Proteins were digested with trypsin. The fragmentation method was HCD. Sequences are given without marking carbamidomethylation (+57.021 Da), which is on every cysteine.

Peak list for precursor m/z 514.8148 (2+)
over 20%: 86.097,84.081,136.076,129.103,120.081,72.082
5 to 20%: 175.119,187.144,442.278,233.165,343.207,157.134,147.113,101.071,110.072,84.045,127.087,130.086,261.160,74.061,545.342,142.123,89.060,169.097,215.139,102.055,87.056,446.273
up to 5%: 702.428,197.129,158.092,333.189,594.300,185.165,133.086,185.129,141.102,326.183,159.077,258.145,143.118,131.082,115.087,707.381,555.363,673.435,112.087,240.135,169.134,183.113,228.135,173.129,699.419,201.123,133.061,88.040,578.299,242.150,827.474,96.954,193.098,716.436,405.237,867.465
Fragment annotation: y1 +R at 175.119, y3 +SA at 333.189, y4 +L at 446.273, y5 +V at 545.342, y6 +K[Carbamyl] at 716.436, b2 +AL at 185.129, y1-NH3 at 158.092, y6-NH3 at 699.419, y7-NH3 at 827.474, a2 at 157.134, Imm-V at 72.082, Imm-Q-NH3 at 84.045, Imm-L/I at 86.097, Imm-Q at 101.071, Imm-R-NH3 at 112.087
Candidate: ALQK[Carbamyl]VLSAR
How sure: 70%
Observed mass: 1027.615 Da